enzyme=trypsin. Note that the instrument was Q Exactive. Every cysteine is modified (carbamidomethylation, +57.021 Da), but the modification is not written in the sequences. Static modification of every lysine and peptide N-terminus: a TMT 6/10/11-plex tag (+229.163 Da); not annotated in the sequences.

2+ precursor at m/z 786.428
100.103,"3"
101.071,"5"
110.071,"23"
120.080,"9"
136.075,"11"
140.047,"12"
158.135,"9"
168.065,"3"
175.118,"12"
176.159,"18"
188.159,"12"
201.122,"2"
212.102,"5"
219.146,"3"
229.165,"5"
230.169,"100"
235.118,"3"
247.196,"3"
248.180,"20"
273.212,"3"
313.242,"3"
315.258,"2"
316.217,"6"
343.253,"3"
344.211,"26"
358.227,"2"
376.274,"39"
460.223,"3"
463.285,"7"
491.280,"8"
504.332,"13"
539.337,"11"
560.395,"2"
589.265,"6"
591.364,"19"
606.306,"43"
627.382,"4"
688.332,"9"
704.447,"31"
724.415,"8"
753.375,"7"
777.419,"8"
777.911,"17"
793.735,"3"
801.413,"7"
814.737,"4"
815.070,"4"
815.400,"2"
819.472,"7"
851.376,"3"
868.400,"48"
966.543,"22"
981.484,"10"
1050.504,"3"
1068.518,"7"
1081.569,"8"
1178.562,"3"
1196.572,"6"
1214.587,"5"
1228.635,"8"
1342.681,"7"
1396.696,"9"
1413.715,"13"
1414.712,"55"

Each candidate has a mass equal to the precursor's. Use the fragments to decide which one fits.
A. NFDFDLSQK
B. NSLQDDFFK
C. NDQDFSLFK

NFDFDLSQK, listed as A.

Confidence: very high
Peak annotations: y1 (376.274), y2 (504.332), y3 (591.364), y4 (704.447), y5 (819.472), y6 (966.543), y7 (1081.569), y8 (1228.635), b1 (344.211), b2 (491.280), b3 (606.306), b4 (753.375), b5 (868.400), b6 (981.484), b7 (1068.518), b8 (1196.572), b5-17 (851.376), b7-18 (1050.504), b8-18 (1178.562), a1 (316.217), a2 (463.285), prec-18^2 (777.419), prec-17^2 (777.911), int(LS) (201.122), imm Q (101.071), imm F (120.080), whole tag (230.169)